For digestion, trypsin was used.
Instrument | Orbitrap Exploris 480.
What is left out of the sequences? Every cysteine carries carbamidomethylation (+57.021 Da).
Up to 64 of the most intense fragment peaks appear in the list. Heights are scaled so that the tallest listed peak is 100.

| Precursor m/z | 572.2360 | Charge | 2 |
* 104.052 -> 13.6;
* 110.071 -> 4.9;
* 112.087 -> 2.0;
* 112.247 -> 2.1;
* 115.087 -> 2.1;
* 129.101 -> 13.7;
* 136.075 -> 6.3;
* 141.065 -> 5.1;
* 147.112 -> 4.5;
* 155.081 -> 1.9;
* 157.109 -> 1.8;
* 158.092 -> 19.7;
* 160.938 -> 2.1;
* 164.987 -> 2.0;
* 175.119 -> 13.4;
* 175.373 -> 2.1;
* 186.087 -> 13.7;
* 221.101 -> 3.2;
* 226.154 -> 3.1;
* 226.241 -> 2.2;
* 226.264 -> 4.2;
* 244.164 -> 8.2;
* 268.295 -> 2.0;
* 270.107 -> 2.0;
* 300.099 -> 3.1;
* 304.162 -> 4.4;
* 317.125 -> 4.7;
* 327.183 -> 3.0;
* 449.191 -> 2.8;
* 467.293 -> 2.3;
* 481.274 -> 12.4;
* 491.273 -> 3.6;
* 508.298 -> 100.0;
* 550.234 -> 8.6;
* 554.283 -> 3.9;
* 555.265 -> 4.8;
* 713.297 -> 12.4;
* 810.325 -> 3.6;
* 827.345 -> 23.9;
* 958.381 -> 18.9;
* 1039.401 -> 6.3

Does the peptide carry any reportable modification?
No modification to report.

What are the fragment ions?
104.052 immonium M, 112.087 immonium R-NH3, 136.075 immonium Y, 157.109 y1-H2O, 158.092 a2, 175.119 y1, 186.087 b2, 300.099 b3-NH3, 317.125 b3, 449.191 y3, 550.234 y4, 713.297 y5, 810.325 y6-NH3, 827.345 y6, 958.381 y7

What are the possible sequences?
NAMNYTNCR (0.99)